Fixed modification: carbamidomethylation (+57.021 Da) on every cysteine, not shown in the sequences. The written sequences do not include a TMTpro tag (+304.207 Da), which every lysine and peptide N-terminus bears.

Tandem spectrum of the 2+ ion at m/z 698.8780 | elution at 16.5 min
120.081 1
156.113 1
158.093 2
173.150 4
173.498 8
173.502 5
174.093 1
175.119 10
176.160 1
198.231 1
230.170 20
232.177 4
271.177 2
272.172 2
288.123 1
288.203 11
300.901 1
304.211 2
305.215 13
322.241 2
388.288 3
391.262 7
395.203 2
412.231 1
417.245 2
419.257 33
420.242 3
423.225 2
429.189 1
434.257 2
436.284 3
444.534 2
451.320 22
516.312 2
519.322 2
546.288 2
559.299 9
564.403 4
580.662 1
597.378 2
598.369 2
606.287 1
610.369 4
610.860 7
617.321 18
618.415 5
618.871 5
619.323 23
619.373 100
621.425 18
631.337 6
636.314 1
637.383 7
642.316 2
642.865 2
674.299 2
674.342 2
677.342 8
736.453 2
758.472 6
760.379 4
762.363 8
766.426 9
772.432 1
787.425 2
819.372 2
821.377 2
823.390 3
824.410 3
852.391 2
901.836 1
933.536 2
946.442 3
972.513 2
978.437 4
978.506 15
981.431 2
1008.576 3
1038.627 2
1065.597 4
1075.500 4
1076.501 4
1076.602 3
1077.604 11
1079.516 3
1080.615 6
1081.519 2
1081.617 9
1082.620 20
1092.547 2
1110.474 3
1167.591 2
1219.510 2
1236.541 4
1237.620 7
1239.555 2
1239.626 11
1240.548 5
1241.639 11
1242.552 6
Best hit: NPDEGEK
Reliability: good
Alternative assignments: none found
Theoretical neutral mass: 1395.7491 Da
Error: -5.5 ppm
Intensity explained: 36%
Backbone bonds with an ion: 5 of 6
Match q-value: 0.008
Species: Rattus norvegicus
Order taken from the database: G5-E6
Assignments:
* 305.215 = intact tag
* 391.262 = a1
* 419.257 = b1
* 451.320 = y1
* 516.312 = b2
* 619.373 = y3-H2O
* 631.337 = b3
* 637.383 = y3
* 760.379 = b4
* 766.426 = y4
* 946.442 = b6
* 978.506 = y6

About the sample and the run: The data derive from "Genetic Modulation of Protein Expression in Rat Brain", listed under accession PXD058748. Sample species: Rattus norvegicus. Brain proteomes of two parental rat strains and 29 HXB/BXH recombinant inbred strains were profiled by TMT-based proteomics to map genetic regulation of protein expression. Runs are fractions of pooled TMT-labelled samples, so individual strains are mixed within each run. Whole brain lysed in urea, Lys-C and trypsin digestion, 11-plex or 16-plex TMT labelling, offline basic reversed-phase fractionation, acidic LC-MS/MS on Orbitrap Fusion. Sample conditions: material: whole brain. The protein sample was treated with trypsin for digestion. The mass spectrometer used was Orbitrap Fusion, with HCD as the fragmentation method.